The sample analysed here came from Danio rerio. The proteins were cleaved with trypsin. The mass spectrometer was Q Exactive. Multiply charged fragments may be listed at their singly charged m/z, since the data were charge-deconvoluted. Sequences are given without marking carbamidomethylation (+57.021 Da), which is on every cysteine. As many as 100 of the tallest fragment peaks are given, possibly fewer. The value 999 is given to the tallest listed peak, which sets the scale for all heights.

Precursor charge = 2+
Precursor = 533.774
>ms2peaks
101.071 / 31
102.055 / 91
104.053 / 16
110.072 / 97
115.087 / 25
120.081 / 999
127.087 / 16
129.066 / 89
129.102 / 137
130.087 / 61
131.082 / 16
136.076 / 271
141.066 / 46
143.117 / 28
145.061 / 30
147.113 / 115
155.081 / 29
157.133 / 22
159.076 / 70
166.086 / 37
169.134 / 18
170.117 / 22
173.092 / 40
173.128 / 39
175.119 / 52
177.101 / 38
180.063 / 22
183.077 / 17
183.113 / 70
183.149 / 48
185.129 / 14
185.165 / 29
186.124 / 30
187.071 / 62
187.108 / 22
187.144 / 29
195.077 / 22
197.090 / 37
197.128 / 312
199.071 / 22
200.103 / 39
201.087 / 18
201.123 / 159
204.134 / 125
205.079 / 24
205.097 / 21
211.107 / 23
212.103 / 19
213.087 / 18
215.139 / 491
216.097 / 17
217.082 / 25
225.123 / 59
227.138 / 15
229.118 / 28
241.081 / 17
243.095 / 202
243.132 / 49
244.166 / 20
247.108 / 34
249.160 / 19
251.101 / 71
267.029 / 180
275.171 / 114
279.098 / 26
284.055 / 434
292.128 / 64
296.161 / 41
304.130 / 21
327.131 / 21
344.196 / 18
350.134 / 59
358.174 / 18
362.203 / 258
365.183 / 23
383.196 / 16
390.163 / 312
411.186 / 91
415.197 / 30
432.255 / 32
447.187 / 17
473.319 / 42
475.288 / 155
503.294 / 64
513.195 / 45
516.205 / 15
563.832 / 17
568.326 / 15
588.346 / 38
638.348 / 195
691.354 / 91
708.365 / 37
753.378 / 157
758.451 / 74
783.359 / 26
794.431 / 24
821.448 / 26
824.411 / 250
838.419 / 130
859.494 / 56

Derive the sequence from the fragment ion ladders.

A precursor at m/z 533.774 with charge 2+ means a neutral mass of 1065.533 Da.

y ions read from the C-terminal end; the starting point is water plus a proton (19.018):
y1 147.113: +128.095 = K
y2 204.134: +57.021 = G
y3 275.171: +71.037 = A
y4 362.203: +87.032 = S
y5 475.288: +113.085 = L/I
y6 638.348: +163.060 = Y
y7 753.378: +115.030 = D
y8 824.411: +71.033 = A
Gap between the last y ion and the whole peptide (MH+): 242.13 = a gap that could be E + L/I, or K + N

That gives [242.13]ADYLSAGK; these steps do not settle the rest. L = Leu or Ile.

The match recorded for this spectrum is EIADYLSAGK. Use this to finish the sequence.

242.13 = EI (calculated 242.127)
Calculated mass 1065.534 Da; observed 1065.533 Da.

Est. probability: 99%
Labelled peaks: a1 = 102.055; y1-18 = 129.102; y1-17 = 130.087; immonium Y = 136.076; y1 = 147.113; y2-18 = 186.124; y2-17 = 187.108; y2 = 204.134; a2 = 215.139; int. SAG = 216.097; b2-18 = 225.123; b2 = 243.132; y3 = 275.171; b3-18 = 296.161; y4-18 = 344.196; int. ADY = 350.134; y4 = 362.203; b4-18 = 411.186; y5 = 475.288; y6 = 638.348; y7 = 753.378; y8 = 824.411